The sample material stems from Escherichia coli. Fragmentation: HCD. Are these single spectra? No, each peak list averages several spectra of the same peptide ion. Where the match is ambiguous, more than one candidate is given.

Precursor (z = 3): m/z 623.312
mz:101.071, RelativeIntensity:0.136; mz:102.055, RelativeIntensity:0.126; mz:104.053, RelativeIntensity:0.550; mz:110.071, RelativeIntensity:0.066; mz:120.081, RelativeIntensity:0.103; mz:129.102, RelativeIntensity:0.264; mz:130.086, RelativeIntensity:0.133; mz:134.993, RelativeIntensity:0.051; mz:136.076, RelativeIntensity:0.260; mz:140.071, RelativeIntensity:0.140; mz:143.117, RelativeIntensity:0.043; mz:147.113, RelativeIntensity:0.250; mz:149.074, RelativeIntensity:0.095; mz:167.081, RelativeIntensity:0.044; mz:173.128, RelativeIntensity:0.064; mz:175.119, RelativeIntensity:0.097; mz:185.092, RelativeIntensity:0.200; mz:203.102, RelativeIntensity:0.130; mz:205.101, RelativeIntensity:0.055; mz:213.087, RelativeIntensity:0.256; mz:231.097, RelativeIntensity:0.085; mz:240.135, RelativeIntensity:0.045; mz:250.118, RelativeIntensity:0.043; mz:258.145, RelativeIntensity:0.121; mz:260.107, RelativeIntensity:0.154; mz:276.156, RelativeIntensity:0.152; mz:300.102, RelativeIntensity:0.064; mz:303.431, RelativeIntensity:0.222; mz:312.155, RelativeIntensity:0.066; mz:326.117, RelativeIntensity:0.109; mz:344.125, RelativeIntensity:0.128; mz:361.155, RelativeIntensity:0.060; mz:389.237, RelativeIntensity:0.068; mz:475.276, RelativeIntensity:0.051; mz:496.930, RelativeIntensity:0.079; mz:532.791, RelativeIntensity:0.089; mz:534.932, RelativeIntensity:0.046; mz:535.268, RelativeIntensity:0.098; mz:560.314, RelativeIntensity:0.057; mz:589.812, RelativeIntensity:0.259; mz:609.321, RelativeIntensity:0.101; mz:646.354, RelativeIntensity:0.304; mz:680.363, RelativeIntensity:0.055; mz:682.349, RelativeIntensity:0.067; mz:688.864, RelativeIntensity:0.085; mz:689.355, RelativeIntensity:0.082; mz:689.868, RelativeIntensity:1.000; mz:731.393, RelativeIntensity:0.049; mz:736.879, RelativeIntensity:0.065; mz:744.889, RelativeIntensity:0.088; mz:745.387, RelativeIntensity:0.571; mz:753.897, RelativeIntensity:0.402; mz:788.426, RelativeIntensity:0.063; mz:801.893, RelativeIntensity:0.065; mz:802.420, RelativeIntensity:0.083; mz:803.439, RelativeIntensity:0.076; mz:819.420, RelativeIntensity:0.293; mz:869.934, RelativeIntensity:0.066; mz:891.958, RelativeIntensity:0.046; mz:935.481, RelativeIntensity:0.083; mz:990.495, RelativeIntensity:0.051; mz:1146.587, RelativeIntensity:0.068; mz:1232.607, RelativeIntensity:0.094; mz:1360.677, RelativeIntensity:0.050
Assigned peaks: 147.113: y1 +K, 276.156: y2 +E, 389.237: y3 +L, 609.321: y5 +GY, 680.363: y6 +A, 475.276: y8 2+ +RL, 532.791: y9 2+ +D, 589.812: y10 2+ +N, 646.354: y11 2+ +L, 689.868: y12 2+ +S, 753.897: y13 2+ +Q, 819.420: y14 2+ +M, 869.934: y15 2+ +T, 231.097: b2 +ET, 129.102: y1-H2O, 130.086: y1-NH3, 258.145: y2-H2O, 744.889: y13-H2O 2+, 745.387: y13-NH3 2+, 213.087: b2-H2O, 344.125: b3-H2O, 102.055: a1, 203.102: a2, 260.107: MQ internal, 361.155: TMQ internal, 101.071: imm Q, 104.053: imm M, 136.076: imm Y
Leading candidate: ETMQSLNDRLAGYLEK
Confidence: high
PTMs: none
Calculated monoisotopic mass: 1866.9146 Da
Explained intensity: 69%
Cleavages seen: 13 of 15
Order taken from the database: R9-L10, G12-Y13